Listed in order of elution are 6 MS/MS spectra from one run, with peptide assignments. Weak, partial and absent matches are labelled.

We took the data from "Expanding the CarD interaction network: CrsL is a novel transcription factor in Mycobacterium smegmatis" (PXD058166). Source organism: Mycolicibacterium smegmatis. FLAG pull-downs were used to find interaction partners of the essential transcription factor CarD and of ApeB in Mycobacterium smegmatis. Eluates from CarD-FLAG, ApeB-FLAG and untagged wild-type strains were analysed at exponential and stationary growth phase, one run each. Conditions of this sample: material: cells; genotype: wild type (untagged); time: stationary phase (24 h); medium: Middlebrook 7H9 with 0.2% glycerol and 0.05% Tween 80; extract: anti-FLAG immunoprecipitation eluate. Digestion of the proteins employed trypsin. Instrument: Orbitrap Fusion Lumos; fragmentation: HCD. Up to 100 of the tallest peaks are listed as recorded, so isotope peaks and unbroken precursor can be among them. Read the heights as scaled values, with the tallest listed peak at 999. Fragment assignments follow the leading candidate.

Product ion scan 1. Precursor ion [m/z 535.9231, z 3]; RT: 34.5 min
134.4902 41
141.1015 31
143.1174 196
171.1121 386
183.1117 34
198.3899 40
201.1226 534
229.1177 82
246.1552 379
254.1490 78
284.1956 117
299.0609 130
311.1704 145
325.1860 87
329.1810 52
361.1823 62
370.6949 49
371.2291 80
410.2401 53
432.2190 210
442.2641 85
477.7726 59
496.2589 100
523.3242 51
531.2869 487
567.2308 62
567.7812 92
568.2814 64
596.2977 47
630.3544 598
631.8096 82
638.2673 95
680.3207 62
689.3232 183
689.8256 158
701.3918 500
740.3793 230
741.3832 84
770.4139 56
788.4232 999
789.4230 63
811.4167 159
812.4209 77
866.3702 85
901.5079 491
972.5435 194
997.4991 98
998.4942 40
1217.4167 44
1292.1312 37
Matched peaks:
- y4, 496.2589
- y6 +PF, 740.3793
- y6(2+), 370.6949
- y7 +A, 811.4167
- y8 +W, 997.4991
- y9(2+) +H, 567.7812
- y10(2+) +G, 596.2977
- y11(2+) +A, 631.8096
- y12(2+) +D, 689.3232
- b2 +DL, 229.1177
- b8, 866.3702
- y12-H2O(2+), 680.3207
- a2, 201.1226
- y9(2+) M+1, 568.2814
- y12(2+) M+1, 689.8256
- y6 M+1, 741.3832
- y7 M+1, 812.4209
- y8 M+1, 998.4942
Best hit: DLDAGHWAPFSHPR
Conf.: 0.99
Chemical formula: C73H100N22O20
Neutral mass: 1604.747 Da
Residues whose order the peaks leave open: D1-L2, P9-F10, S11-R14
Likely co-fragmented peptide: VALSAVVADAR (2+, m/z 536.31): b2 171.1121, y2 246.1552, b3 284.1956, y3 361.1823, b4 371.2291, y4 432.2190, b5 442.2641, y5 531.2869, y6 630.3544, y7 701.3918, y8 788.4232, y9 901.5079, y10 972.5435

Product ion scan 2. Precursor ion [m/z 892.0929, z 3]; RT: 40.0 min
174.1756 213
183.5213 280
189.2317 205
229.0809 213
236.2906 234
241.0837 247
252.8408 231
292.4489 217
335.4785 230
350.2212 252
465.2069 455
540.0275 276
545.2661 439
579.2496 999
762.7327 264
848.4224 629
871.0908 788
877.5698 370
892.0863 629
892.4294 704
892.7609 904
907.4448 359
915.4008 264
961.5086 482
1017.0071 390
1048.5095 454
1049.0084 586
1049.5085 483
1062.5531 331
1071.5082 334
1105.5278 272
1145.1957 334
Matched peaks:
- y5, 545.2661
- y8 +GFV, 848.4224
- y9 +I, 961.5086
- y10 +T, 1062.5531
- y16(2+), 907.4448
- y19(2+) +PNA, 1048.5095
- y20(2+) +N, 1105.5278
- b2 +(ac)-AD, 229.0809
- b4 +VH, 465.2069
- b5 +N, 579.2496
- precursor(3+), 892.0863
- y19(2+) M+1, 1049.0084
- y19(2+) M+2, 1049.5085
Best hit: (ac)-ADVHNPNAPM(ox)LEQHTIGFVPASDR
Conf.: 0.90
Chemical formula: C115H176N34O38S
Neutral mass: 2673.257 Da
Residues whose order the peaks leave open: A1-D2, V3-H4, P6-A8, P9-H14, G17-V19, P20-R24

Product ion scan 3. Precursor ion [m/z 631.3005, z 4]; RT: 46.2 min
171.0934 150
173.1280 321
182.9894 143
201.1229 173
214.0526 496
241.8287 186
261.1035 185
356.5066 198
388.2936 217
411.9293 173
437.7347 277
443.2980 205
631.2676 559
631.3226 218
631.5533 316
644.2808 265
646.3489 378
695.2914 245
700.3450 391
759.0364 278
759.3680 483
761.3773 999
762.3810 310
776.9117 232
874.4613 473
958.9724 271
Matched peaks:
- y5, 646.3489
- y6 +D, 761.3773
- y7 +I, 874.4613
- y7(2+), 437.7347
- y16(2+), 958.9724
- b13-H2O(2+), 695.2914
- y6 M+1, 762.3810
Best hit: TM(ox)GTQADYSHEVAQIIDDEVRK
Conf.: 0.60
Neutral mass: 2521.173 Da

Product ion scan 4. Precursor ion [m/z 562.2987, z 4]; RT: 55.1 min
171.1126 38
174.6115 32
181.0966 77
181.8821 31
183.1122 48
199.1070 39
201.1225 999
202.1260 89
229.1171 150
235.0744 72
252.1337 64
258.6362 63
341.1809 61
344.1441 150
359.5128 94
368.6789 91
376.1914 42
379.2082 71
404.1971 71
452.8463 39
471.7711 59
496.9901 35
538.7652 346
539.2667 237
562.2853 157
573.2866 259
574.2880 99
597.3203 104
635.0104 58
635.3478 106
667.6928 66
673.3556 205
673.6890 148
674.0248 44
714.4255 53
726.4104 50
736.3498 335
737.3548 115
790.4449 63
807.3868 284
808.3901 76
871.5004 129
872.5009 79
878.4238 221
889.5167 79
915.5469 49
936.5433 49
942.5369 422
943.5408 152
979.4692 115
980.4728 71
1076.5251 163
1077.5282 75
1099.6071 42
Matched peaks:
- y3 +FGR, 379.2082
- y4(2+) +H, 258.6362
- y5 +G, 573.2866
- y6 +Y, 736.3498
- y6(2+), 368.6789
- y7 +A, 807.3868
- y7(2+), 404.1971
- y8 +A, 878.4238
- y9 +T, 979.4692
- y10 +P, 1076.5251
- y10(2+), 538.7652
- y10(3+), 359.5128
- y16(3+), 597.3203
- y17(3+) +L, 635.0104
- y18(3+) +D, 673.3556
- b2 +DL, 229.1171
- b3 +D, 344.1441
- b6 +LLR, 726.4104
- b8 +PI, 936.5433
- b9 +Y, 1099.6071
- a2, 201.1225
- int. PT-CO, 171.1126
- int. PT-H2O, 181.0966
- int. PT, 199.1070
- int. APTA, 341.1809
- a2 M+1, 202.1260
- y10(2+) M+1, 539.2667
- y5 M+1, 574.2880
- y17(3+) M+1, 635.3478
- y18(3+) M+1, 673.6890
- y18(3+) M+2, 674.0248
- y6 M+1, 737.3548
- y7 M+1, 808.3901
- y9 M+1, 980.4728
- y10 M+1, 1077.5282
Best hit: DLDLLRPIYAPTAAYGHFGR
Conf.: 0.99
Chemical formula: C104H156N28O28
Neutral mass: 2245.166 Da
Residues whose order the peaks leave open: D1-L2, L5-R6, P7-I8, F18-R20

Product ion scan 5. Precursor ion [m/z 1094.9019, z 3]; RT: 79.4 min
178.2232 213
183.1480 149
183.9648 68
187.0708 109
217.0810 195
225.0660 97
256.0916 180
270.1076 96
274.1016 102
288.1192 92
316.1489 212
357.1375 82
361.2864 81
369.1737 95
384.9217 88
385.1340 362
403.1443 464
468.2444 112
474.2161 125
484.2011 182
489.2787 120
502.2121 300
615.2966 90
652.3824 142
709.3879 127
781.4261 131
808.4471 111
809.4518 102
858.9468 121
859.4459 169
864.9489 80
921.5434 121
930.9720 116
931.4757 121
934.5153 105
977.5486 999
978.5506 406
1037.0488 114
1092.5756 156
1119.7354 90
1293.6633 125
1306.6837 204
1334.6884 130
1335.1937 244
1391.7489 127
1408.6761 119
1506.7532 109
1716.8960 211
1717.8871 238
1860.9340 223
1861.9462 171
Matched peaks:
- y6, 652.3824
- y7 +E, 781.4261
- y9 +PV, 977.5486
- y9(2+), 489.2787
- y10 +D, 1092.5756
- y14, 1506.7532
- y16 +PI, 1716.8960
- y16(2+), 858.9468
- y18 +GS, 1860.9340
- y18(2+), 930.9720
- y20(2+) +LV, 1037.0488
- y26(2+), 1334.6884
- b2 +DA, 187.0708
- b3 +S, 274.1016
- b4 +E, 403.1443
- b5 +V, 502.2121
- b6 +L, 615.2966
- b3-H2O, 256.0916
- b4-H2O, 385.1340
- b5-H2O, 484.2011
- a5, 474.2161
- int. SE, 217.0810
- int. ASE-H2O, 270.1076
- int. ASE, 288.1192
- int. SEV, 316.1489
- int. PIEQ, 468.2444
- y16(2+) M+1, 859.4459
- y18(2+) M+1, 931.4757
- y9 M+1, 978.5506
- y26(2+) M+1, 1335.1937
- y16 M+1, 1717.8871
- y18 M+1, 1861.9462
Best hit: DASEVLGPIEQALVGSPIVDAEDPVELGHVAR
Conf.: 0.90
Chemical formula: C143H232N38O50
Neutral mass: 3281.684 Da
Residues whose order the peaks leave open: D1-A2, G7-A12, L13-V14, G15-S16, P17-I18, V19-E22, P24-V25, L27-R32

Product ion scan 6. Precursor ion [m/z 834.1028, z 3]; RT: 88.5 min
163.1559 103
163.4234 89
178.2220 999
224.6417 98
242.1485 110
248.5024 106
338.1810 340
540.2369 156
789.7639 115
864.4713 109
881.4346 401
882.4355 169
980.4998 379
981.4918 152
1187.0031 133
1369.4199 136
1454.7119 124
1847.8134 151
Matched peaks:
- y2 +YR, 338.1810
- y4 +SD, 540.2369
- y7 +DLL, 881.4346
- y8 +V, 980.4998
- b3 +ALG, 242.1485
- b9, 864.4713
- y7 M+1, 882.4355
Best hit: ALGISPDPIEATNQLVDLLSDYR
Conf.: 0.90
Chemical formula: C110H178N28O38
Neutral mass: 2499.287 Da
Residues whose order the peaks leave open: A1-G3, I4-I9, E10-L15, D17-L19, S20-D21, Y22-R23